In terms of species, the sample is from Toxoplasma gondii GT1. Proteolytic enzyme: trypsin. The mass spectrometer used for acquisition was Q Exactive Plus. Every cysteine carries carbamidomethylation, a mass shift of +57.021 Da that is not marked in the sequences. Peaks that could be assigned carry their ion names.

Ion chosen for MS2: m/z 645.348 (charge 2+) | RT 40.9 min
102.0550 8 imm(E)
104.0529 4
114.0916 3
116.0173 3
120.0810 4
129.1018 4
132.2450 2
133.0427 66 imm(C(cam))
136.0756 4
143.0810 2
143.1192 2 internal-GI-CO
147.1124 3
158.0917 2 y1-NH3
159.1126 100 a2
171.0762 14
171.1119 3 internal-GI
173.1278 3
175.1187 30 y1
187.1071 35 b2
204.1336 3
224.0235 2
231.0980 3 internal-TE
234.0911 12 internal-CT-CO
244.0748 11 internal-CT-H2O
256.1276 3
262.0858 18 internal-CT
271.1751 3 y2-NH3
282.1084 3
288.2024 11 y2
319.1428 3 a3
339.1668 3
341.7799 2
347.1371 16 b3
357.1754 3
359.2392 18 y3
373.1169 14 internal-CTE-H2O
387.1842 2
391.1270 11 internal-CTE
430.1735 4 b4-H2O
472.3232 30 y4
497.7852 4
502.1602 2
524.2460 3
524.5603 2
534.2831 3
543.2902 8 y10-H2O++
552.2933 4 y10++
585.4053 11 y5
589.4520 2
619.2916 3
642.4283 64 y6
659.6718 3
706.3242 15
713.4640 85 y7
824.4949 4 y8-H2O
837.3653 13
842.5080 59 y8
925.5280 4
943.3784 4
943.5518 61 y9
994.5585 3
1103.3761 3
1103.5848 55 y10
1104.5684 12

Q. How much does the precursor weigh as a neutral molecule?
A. Mass (neutral) 1288.681 Da, computed as (m/z − 1.00728) × 2.

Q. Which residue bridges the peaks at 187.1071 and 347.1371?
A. The gap comes to 160.0300. The residue that fits is cysteine (C) with carbamidomethylation, residue mass 160.0306.

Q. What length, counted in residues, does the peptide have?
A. Its length is 12 residues.

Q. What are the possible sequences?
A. SVCTEAGILAIR (almost certain, 99%)

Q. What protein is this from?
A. Putative 26S proteasome regulatory subunit 7 (TGGT1_277500, S7WFK2), residues 430 to 441.